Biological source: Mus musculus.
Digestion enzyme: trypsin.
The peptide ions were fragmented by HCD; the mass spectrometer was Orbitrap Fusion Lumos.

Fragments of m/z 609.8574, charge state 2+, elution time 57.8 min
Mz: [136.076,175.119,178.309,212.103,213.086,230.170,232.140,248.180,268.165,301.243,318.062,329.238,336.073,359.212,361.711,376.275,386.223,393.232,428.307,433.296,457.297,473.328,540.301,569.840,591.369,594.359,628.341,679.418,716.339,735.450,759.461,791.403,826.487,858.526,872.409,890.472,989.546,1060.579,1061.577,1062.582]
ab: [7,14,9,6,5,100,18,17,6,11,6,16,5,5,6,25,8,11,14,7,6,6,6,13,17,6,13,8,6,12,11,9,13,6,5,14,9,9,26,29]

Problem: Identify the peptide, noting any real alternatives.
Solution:
#1 (+229.16)-VVYPAVEGR | 99%

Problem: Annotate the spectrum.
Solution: 136.08 = immonium Y | 175.12 = y1 | 230.17 = cleaved tag | 232.14 = y2 | 268.17 = internal PAV | 301.24 = a1 | 329.24 = b1 | 428.31 = b2 | 591.37 = b3 | 628.34 = y6 | 759.46 = b5 | 791.40 = y7 | 858.53 = b6 | 890.47 = y8

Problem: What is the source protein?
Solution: 5'-nucleotidase (Nt5e, Q61503), residues 539 to 547.

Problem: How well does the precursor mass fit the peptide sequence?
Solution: The deviation from the calculated m/z of 609.8558 is +2.6 ppm.